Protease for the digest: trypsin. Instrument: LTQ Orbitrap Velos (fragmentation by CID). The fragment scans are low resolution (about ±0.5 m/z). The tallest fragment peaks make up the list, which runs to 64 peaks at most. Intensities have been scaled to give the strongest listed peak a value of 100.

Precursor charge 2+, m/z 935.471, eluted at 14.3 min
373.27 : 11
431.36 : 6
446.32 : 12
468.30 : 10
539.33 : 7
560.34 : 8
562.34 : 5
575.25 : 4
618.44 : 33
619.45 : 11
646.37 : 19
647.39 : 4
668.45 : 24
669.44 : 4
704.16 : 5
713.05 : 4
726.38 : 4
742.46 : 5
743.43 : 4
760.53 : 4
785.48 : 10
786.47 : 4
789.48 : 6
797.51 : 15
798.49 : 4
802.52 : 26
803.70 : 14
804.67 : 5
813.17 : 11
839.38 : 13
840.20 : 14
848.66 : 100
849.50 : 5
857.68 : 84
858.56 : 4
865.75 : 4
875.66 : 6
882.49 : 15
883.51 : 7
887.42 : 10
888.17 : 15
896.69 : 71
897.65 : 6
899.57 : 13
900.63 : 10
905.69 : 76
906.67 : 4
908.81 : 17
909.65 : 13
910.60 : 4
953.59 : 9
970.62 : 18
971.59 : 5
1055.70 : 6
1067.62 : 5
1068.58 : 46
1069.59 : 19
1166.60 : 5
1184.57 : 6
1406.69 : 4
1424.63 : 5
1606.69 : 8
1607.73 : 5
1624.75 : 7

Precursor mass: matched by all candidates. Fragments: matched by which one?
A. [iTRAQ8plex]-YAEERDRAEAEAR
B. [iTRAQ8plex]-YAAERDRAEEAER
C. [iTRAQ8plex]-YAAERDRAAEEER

Answer: A
Matched b and y ions per candidate: 15 for A, 6 for B and 7 for C.

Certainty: 0.99
Peak assignments: b12++ at 848.66, b6+ at 1068.58, y7+ at 802.52, b3+ at 668.45, b6+ iso1 at 1069.59, y6+ at 646.37, b4+ at 797.51, y7+ iso1 at 803.70, y8-H2O+ at 899.57, y4+ at 446.32, b11++ at 813.17, y7-NH3+ at 785.48, b1+ at 468.30, b5+ at 953.59, b11+ at 1624.75, b2+ at 539.33, y9-H2O+ at 1055.70, y10-H2O+ at 1184.57, b9+ at 1424.63, b4+ iso1 at 798.49, b9-H2O+ at 1406.69, y6+ iso1 at 647.39, b3+ iso1 at 669.44, y7-NH3+ iso1 at 786.47, y5+ at 575.25